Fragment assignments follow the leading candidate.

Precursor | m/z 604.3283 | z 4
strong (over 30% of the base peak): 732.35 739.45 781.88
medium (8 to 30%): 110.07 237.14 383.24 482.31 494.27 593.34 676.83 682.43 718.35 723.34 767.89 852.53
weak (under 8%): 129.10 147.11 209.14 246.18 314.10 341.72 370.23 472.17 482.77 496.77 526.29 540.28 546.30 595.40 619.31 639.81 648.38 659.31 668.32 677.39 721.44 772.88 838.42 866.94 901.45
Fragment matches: 147.11 y1; 246.18 y2; 383.24 y3; 482.31 y4; 595.40 y5; 682.43 y6; 341.72 y6++; 739.45 y7; 370.23 y7++; 852.53 y8; 648.38 y18+++; 677.39 y19+++; 314.10 b3; 472.17 b5; 639.81 b12++; 668.32 b13++; 732.35 b14++; 781.88 b15++; 838.42 b16++; 866.94 b17++; 129.10 y1-H2O; 721.44 y7-H2O; 659.31 b13-H2O++; 723.34 b14-H2O++; 772.88 b15-H2O++; 901.45 b18-H2O++; 209.14 internal VH-CO; 237.14 internal VH; 110.07 imm(H)
Proposed peptide: (pyro)-QDSASPIRTTHTGQVLGSLVHVK (near certain, 99%)
Elemental formula: C104H172N32O34
Protein: Cocaine esterase (CES2, O00748)
Location: 27-49
Protein's organism: Homo sapiens
Neutral mass: 2413.284 Da
Order not shown by the fragments: Q1-S3, P6-T12

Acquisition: The analysed material came from Homo sapiens. Fragment ions were generated by HCD.